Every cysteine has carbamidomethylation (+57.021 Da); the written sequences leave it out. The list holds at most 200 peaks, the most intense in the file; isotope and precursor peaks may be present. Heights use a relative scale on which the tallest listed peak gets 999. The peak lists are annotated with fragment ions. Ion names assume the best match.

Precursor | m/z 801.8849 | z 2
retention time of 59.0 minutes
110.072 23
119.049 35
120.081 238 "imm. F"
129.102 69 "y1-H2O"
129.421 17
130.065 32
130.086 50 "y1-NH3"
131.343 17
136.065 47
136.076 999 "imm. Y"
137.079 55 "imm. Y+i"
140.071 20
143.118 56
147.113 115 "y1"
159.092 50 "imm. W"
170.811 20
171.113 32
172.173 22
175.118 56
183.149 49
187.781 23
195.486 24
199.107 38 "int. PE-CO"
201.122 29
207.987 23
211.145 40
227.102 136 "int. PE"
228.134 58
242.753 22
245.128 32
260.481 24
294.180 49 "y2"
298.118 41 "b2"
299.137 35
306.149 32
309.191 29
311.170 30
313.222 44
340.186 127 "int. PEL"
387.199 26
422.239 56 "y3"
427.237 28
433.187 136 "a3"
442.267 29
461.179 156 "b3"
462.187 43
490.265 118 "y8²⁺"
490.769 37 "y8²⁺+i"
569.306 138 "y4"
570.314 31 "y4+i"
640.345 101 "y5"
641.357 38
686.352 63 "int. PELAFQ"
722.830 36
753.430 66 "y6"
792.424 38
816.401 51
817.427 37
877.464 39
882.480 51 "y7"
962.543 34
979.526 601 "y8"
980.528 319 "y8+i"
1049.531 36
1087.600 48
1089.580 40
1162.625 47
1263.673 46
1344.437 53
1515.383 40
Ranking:
- (-17.03)-QWYYPELAFQFK	0.99
Calculated mass: 1601.7555 Da; Mass error: -0.1 ppm; Share of listed intensity explained: 71%; Bonds covered: 10 of 11; Protein's organism: Homo sapiens

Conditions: The specimen is from Homo sapiens. Fragmentation by HCD.